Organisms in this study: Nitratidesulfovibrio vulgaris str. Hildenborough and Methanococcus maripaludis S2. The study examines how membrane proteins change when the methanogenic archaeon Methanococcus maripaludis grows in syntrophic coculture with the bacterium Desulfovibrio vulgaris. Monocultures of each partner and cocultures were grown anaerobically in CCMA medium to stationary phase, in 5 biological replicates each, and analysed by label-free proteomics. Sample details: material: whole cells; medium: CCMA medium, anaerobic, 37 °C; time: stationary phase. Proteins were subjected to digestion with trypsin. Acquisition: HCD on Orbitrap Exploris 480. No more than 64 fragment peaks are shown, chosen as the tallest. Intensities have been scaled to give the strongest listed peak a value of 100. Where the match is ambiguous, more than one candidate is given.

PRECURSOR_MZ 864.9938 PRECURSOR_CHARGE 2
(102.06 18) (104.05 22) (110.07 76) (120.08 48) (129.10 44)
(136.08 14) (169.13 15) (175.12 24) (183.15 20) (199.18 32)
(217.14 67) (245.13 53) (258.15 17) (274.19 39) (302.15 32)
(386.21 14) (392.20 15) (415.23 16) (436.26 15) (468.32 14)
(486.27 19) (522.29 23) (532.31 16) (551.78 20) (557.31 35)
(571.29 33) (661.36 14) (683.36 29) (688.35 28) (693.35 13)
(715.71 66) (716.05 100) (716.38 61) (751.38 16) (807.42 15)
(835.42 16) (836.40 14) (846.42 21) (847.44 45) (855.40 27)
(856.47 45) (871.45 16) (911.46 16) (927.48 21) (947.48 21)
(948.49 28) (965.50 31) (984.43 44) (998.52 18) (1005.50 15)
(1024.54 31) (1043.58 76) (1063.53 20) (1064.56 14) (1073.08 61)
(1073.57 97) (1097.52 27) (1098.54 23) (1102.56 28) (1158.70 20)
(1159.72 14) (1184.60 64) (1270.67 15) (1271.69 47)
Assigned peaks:
| m/z | ion |
|---|---|
| 120.08 | imm. F |
| 856.47 | parent-NH3^2 |
| 571.29 | b5 |
| 175.12 | y1 |
| 1158.70 | y10 |
| 102.06 | imm. E |
| 532.31 | y4 |
First choice: RLGEDIVATELLFPR, 60%
Precursor neutral mass: 1727.973 Da